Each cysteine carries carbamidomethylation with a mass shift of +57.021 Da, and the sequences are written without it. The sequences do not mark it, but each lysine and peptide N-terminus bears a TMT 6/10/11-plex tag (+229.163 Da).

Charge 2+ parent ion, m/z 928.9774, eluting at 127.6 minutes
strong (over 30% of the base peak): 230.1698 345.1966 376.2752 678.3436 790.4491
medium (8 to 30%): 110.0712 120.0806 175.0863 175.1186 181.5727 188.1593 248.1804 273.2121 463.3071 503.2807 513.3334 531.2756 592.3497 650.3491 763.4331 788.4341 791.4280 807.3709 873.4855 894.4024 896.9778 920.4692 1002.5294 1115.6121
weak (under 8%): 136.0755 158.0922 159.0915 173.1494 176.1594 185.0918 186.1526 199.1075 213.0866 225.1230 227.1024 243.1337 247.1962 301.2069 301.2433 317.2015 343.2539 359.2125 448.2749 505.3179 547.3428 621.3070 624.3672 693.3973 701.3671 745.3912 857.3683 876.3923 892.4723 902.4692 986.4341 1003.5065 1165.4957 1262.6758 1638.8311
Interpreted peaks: 230.1698: intact tag | 345.1966: b1 | 678.3436: b3 | 376.2752: y1 | 790.4491: y5 | 531.2756: b2 | 920.4692: b5 | 791.4280: b4 | 463.3071: y2 | 650.3491: a3 | 120.0806: Imm-F | 503.2807: a2 | 896.9778: precursor-CH4SO^2 | 873.4855: y6-CH4SO | 1002.5294: y7-CH4SO | 763.4331: a4 | 592.3497: y3 | 1115.6121: y8-CH4SO | 892.4723: a5 | 1003.5065: b6-CH4SO | 1262.6758: y9-CH4SO | 225.1230: internal-IE-H2O | 693.3973: y4 | 159.0915: Imm-W | 317.2015: a1 | 243.1337: internal-IE | 199.1075: internal-PT
Peptide call: DWFIEM[Oxidation]PTESK (very high)
Modified residues: oxidation on M6 | Molecular formula: C79[13C]8H131N15[15N]2O25S | Intensity explained: 66% | Bond coverage: 10 of 10 | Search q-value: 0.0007 | Protein's organism: Mus musculus | Measured neutral mass: 1855.940 Da | Residues the ladder does not order: none

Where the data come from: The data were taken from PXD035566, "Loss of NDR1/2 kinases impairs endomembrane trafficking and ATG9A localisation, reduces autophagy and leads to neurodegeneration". Species sampled: Mus musculus. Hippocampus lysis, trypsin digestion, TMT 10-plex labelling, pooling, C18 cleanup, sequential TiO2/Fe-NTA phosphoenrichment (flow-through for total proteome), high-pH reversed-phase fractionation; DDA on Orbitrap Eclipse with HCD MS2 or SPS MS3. Sample conditions: strain: C57BL/6J background; material: hippocampus; time: postnatal day 20; extract: total proteome (phospho-enrichment flow-through), high-pH reversed-phase fraction; tmt mix: 5 control and 5 Ndr1/2 double knockout hippocampi; fraction: high-pH fraction 4. Digested with trypsin. MS/MS on Orbitrap Eclipse, fragmentation by HCD.